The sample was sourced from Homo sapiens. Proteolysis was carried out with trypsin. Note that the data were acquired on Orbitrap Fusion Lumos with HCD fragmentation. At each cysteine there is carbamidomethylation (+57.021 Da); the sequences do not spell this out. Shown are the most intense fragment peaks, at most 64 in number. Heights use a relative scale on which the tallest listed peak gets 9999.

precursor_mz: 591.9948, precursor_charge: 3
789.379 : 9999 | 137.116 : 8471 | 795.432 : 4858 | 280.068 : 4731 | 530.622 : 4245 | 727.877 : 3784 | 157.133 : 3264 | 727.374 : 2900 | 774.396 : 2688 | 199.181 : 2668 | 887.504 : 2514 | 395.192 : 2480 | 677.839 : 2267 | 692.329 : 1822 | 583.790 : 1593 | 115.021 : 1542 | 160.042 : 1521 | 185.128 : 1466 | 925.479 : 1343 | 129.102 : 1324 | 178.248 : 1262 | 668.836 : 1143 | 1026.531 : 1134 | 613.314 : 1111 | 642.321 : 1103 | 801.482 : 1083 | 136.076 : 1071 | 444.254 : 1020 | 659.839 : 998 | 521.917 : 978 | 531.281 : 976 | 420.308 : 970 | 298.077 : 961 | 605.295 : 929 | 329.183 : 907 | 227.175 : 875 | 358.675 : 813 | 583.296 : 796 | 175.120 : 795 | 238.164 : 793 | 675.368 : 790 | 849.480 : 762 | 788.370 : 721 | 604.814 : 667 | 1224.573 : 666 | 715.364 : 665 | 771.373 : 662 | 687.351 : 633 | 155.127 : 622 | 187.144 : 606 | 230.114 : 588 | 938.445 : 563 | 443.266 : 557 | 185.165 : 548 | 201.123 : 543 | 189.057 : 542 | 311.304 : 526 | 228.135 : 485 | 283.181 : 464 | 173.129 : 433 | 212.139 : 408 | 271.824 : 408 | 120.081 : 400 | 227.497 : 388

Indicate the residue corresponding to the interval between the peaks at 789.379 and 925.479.
A residue mass of 136.109, that of lysine (K) with a heavy SILAC label, matches the observed gap of 136.100.

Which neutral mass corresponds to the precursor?
Subtract 1.00728 from the m/z and multiply the result by 3: 1772.963 Da.

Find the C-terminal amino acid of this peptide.
Arginine, i.e. R.

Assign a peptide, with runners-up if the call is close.
AIK(+8)VEQATK(+8)PSFESGR(+10)
Match confidence: almost certain

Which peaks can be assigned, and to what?
120.081: imm F, 157.133: a(2), 185.128: b(2), 329.183: y(3), 395.192: y(7)++, 420.308: b(4), 530.622: y(14)+++, 604.814: y(11)-NH3++, 605.295: y(5), 613.314: y(11)++, 668.836: y(12)-H2O++, 677.839: y(12)++, 692.329: y(6), 727.374: y(13)++, 727.877: y(13)++ isotope, 771.373: y(7)-H2O, 789.379: y(7), 795.432: b(15)++, 849.480: b(8), 925.479: y(8), 1026.531: y(9)